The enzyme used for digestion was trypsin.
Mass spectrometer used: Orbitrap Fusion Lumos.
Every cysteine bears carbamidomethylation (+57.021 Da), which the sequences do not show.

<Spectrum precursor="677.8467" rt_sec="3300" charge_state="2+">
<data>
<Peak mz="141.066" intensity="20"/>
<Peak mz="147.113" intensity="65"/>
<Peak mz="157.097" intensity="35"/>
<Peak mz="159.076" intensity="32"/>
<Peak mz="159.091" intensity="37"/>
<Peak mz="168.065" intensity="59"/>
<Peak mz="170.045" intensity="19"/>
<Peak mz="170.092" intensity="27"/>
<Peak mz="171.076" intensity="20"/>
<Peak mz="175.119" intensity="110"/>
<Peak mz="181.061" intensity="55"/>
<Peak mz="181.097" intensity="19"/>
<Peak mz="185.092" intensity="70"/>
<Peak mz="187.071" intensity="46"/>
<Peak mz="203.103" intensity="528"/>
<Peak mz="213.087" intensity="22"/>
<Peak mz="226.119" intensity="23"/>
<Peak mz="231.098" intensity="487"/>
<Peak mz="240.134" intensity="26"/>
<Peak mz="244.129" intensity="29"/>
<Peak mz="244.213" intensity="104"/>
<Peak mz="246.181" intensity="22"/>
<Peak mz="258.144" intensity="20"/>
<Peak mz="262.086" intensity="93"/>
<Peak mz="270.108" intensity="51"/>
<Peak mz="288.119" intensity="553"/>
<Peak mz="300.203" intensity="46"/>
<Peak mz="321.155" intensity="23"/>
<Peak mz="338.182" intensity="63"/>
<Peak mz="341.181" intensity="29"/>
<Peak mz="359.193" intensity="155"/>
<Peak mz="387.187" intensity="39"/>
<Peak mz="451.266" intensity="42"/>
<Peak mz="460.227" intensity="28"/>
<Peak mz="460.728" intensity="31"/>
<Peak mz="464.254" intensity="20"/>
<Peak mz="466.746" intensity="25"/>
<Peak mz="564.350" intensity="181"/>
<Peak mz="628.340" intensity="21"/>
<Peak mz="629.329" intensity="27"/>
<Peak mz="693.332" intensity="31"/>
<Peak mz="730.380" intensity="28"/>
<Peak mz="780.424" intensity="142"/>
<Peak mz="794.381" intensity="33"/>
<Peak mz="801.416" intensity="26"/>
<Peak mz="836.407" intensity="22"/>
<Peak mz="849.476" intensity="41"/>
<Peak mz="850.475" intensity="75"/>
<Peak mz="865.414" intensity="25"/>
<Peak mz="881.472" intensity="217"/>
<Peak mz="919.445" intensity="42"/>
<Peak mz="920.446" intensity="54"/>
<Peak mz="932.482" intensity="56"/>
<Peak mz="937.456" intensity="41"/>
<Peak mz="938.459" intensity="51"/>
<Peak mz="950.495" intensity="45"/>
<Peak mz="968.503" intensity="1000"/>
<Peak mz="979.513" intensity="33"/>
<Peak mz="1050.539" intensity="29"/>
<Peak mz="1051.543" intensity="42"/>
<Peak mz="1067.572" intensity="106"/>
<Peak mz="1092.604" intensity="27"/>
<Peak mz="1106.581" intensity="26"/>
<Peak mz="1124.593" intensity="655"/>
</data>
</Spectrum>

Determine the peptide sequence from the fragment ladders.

Neutral precursor mass: 1353.679 Da, from m/z 677.8467 at charge 2+.

y ladder, starting at 19.018 for water plus a proton, read from the C-terminus:
y1 175.119: +156.101 = R
y2 338.182: +163.063 = Y
y3 451.266: +113.084 = L/I
y4 564.350: +113.084 = L/I
y6 780.424: +216.074 = a gap that may be D + T, or E + S (this step gives no order)
y7 881.472: +101.048 = T
y8 968.503: +87.031 = S
y9 1067.572: +99.069 = V
y10 1124.593: +57.021 = G
Remaining mass between the last y ion and MH+: 230.09 = a gap that may be E + T, or M + V (this step gives no order)

Start at 1.007 (a proton) and follow the b series from the N-terminus:
b2 231.098: +230.091 = a gap that may be E + T, or M + V (this step gives no order)
b3 288.119: +57.021 = G
b4 387.187: +99.068 = V

What the steps support is {230.091}GVST{216.074}LLYR; they leave the rest open. Leu and Ile weigh the same, so both are written L.

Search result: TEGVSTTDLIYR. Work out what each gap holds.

- TE: calculated 230.090, observed 230.091
- TD: calculated 216.075, observed 216.074
The whole peptide comes to 1353.678 Da, against 1353.679 measured.

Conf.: 99%
Annotated peaks: 968.503 (y8+); 1124.593 (y10+); 288.119 (b3+); 203.103 (a2+); 231.098 (b2+); 881.472 (y7+); 564.350 (y4+); 359.193 (a4+); 780.424 (y6+); 175.119 (y1+); 1067.572 (y9+); 338.182 (y2+); 270.108 (b3-H2O+); 187.071 (int EG); 950.495 (y8-H2O+); 451.266 (y3+); 387.187 (b4+); 157.097 (int GV); 159.076 (int EG-CO); 1050.539 (y9-NH3+); 244.129 (int GVS); 1106.581 (y10-H2O+); 321.155 (y2-NH3+); 226.119 (int GVS-H2O); 213.087 (b2-H2O+)